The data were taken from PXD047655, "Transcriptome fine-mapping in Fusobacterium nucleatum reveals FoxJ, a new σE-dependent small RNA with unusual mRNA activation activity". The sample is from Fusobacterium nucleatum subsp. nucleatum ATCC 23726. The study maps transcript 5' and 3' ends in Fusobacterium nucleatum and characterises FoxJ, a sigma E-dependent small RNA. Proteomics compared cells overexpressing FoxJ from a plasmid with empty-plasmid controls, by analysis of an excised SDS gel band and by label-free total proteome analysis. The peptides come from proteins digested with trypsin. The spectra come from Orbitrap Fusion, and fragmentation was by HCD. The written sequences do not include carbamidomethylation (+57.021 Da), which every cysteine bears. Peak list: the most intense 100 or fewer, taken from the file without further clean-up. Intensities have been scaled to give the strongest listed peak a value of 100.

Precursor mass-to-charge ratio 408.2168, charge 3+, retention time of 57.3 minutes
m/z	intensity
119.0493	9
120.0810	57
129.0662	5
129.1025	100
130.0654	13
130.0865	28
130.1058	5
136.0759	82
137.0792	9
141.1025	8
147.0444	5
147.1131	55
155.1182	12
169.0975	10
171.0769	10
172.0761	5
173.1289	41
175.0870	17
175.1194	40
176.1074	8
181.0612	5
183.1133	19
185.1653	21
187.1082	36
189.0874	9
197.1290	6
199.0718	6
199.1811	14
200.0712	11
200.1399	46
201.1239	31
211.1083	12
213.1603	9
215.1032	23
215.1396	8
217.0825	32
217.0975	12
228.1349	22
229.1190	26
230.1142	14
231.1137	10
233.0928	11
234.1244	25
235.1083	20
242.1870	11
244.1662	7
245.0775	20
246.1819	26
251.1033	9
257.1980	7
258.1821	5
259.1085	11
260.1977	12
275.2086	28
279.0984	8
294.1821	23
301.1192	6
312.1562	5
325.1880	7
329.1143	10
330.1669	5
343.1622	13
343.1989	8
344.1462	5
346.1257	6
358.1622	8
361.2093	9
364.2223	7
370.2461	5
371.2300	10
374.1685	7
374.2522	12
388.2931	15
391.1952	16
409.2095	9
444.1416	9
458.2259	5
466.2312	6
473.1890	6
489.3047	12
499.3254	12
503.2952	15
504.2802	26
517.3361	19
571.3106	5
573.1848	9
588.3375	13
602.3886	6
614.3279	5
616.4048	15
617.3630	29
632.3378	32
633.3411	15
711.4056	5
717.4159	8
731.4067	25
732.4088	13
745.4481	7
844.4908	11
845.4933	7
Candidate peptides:
#1 NFTDEVEIKK, probability 0.99
Modifications: none
Formula: C54H87N13O19
Monoisotopic mass: 1221.6241 Da
Mass error: +3.6 ppm
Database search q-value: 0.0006
From protein: Ferredoxin family protein (HMPREF0397_1658, D5REM3)
Fragment matches: 147.1131 y1, 275.2086 y2, 388.2931 y3, 517.3361 y4, 616.4048 y5, 745.4481 y6, 129.1025 y1-H2O, 130.0865 y1-NH3, 257.1980 y2-H2O, 258.1821 y2-NH3, 499.3254 y4-H2O, 364.2223 y6-H2O^2, 234.1244 a2, 120.0810 immonium F, 130.1058 y1-H2O M+1